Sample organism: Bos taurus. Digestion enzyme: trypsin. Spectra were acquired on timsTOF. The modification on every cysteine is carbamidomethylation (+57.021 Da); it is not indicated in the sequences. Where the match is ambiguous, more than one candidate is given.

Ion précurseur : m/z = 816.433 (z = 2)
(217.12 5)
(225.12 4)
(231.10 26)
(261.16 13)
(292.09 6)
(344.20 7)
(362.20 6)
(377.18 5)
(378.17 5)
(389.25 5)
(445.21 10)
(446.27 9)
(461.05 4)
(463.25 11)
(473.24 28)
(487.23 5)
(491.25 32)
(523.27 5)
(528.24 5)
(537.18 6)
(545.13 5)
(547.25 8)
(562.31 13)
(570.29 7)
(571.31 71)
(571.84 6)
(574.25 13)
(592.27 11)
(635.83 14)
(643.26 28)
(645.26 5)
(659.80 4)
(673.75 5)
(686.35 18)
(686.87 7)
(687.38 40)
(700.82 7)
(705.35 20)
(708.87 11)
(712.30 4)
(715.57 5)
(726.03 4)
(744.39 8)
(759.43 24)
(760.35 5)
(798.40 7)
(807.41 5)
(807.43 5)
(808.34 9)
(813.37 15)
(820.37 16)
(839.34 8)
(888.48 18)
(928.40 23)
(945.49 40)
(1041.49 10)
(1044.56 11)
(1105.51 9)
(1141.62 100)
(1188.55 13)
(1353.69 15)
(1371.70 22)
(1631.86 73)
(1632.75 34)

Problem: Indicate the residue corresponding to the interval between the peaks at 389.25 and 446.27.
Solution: Taking the difference yields 57.02, in agreement with glycine (G), residue mass 57.02.

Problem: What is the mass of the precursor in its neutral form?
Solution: 1630.851 Da, which is the difference m/z − 1.00728 multiplied by 2.

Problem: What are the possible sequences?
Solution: FITEPVGEAEIGTLR, 0.99

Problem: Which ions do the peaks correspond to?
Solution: 231.10 (int. TE); 261.16 (b2); 344.20 (b3-H2O); 362.20 (b3); 389.25 (y3); 446.27 (y4); 463.25 (a4); 473.24 (b4-H2O); 491.25 (b4); 562.31 (y11-H2O²⁺); 570.29 (b5-H2O); 571.31 (y11²⁺); 635.83 (y12²⁺); 686.35 (y13²⁺); 687.38 (b6); 744.39 (b7); 759.43 (y7); 807.43 (prec-H2O²⁺); 888.48 (y8); 945.49 (y9); 1044.56 (y10); 1141.62 (y11); 1353.69 (y13-H2O); 1371.70 (y13); 1631.86 (prec)

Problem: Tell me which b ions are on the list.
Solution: b2, b3, b4, b6 and b7.